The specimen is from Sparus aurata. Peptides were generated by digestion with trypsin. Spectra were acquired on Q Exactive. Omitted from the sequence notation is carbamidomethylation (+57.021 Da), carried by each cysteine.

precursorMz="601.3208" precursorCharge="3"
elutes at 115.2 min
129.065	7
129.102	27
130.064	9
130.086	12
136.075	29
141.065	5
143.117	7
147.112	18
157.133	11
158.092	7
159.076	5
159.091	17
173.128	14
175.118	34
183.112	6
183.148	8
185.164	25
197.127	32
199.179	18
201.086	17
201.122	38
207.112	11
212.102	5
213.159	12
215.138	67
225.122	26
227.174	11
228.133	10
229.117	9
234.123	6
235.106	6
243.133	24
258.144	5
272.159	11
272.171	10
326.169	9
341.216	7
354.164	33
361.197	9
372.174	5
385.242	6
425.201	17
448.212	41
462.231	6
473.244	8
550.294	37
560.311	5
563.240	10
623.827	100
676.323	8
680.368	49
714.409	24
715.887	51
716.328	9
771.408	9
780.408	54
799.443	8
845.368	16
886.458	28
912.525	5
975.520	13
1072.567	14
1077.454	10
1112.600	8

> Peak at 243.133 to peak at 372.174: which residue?
Observed difference: 129.041. Matching residue: glutamate (E). Residue mass: 129.043.

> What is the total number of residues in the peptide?
16 residues long.

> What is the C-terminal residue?
R (arginine).

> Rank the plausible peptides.
1. ELEAIFGRPILDGSER, probability 0.99

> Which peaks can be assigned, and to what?
  158.092 y1-NH3
  175.118 y1
  199.179 int(IL-CO)
  201.086 int(EA)
  201.122 int(LD-CO)
  215.138 a2
  225.122 b2-H2O
  227.174 int(IL)
  229.117 int(LD)
  243.133 b2
  354.164 b3-H2O
  361.197 int(FGR)
  372.174 b3
  425.201 b4-H2O
  448.212 y4
  550.294 y10++
  563.240 y5
  623.827 y11++
  676.323 y6
  680.368 y12++
  715.887 y13++
  780.408 y14++
  886.458 y8

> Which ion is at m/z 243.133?
m/z 243.133 is due to b2, that is, the first 2 residues (EL), charge 1+.

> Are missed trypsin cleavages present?
No.

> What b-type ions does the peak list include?
b2 and b3.

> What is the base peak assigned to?
At m/z 623.827 the ion is y11++, which denotes the last 11 residues (FGRPILDGSER), charge 2+.